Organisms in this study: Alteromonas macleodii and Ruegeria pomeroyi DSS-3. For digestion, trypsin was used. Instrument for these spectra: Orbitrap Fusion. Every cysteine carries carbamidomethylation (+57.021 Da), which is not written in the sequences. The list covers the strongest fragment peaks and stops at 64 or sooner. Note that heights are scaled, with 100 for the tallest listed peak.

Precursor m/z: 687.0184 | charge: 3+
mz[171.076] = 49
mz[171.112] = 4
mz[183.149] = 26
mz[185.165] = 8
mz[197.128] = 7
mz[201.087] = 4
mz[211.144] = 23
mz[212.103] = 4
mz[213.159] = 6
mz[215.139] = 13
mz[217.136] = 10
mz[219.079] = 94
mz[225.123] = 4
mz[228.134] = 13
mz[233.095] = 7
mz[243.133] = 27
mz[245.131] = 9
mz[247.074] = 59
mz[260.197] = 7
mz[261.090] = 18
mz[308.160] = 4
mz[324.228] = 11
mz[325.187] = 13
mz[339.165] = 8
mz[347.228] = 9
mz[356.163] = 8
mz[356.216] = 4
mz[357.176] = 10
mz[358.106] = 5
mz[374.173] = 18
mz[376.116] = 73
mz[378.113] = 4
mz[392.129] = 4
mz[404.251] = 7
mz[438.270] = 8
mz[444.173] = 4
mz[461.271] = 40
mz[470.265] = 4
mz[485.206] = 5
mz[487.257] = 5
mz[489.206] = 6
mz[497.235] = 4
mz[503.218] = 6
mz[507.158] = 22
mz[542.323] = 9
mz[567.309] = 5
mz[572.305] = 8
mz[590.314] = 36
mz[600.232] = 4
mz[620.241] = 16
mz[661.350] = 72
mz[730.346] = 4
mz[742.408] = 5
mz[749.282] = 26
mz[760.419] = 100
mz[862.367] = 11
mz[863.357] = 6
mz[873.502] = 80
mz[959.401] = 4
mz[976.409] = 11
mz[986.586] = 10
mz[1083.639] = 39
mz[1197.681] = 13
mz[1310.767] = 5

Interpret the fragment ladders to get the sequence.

Charge 3+ and m/z 687.0184 put the neutral mass of the precursor at 2058.033 Da.

y series read C-terminus first; origin at water plus a proton (19.018):
y2 260.197: +241.179 = a gap (could be K + L/I, in either order)
y3 347.228: +87.031 = S
y4 404.251: +57.023 = G
y5 461.271: +57.020 = G
y6 590.314: +129.043 = E
y7 661.350: +71.036 = A
y8 760.419: +99.069 = V
y9 873.502: +113.083 = L/I
y10 986.586: +113.084 = L/I
y11 1083.639: +97.053 = P
y12 1197.681: +114.042 = N
y13 1310.767: +113.086 = L/I
Remainder from the last y ion to MH+: 748.27 = a gap that this step does not resolve

For the b series, read from the N-terminus and start from a proton (1.007):
b2 247.074: +246.067 = a gap (could be D + M, in either order)
b3 376.116: +129.042 = E
b4 507.158: +131.042 = M
b5 620.241: +113.083 = L/I
b6 749.282: +129.041 = E
b7 862.367: +113.085 = L/I
b8 976.409: +114.042 = N

Putting the steps together: <gap 246.067>EMLELNPLLVAEGGS<gap 241.179>. This is not a full sequence. L stands for leucine or isoleucine, which have the same mass.

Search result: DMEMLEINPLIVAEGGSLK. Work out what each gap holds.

246.067 = DM (calculated 246.067)
241.179 = LK (calculated 241.179)
Peptide mass: 2058.038 Da (calculated).

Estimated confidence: very high, 99%
Annotated peaks:
m/z 171.112: int(VA)
m/z 183.149: int(PL-CO)
m/z 185.165: int(IV-CO)
m/z 201.087: int(AE)
m/z 211.144: int(PL)
m/z 212.103: int(NP)
m/z 213.159: int(IV)
m/z 215.139: int(LE-CO)
m/z 217.136: int(ML-CO)
m/z 219.079: a2
m/z 225.123: int(LE-H2O)
m/z 228.134: int(IN)
m/z 233.095: int(ME-CO)
m/z 243.133: int(LE)
m/z 245.131: int(ML)
m/z 247.074: b2
m/z 260.197: y2
m/z 261.090: int(ME)
m/z 324.228: int(PLI)
m/z 325.187: int(INP)
m/z 339.165: int(EIN-H2O)
m/z 347.228: y3
m/z 356.163: int(EML-H2O)
m/z 356.216: int(LEI)
m/z 357.176: int(EIN)
m/z 358.106: b3-H2O
m/z 374.173: int(EML)
m/z 376.116: b3
m/z 392.129: int(MEM)
m/z 404.251: y4
m/z 438.270: int(INPL)
m/z 461.271: y5
m/z 487.257: int(MLEI)
m/z 503.218: int(EMLE)
m/z 507.158: b4
m/z 542.323: y11++
m/z 572.305: y6-H2O
m/z 590.314: y6
m/z 620.241: b5
m/z 661.350: y7
m/z 742.408: y8-H2O
m/z 749.282: b6
m/z 760.419: y8
m/z 862.367: b7
m/z 873.502: y9
m/z 976.409: b8
m/z 986.586: y10
m/z 1083.639: y11
m/z 1197.681: y12
m/z 1310.767: y13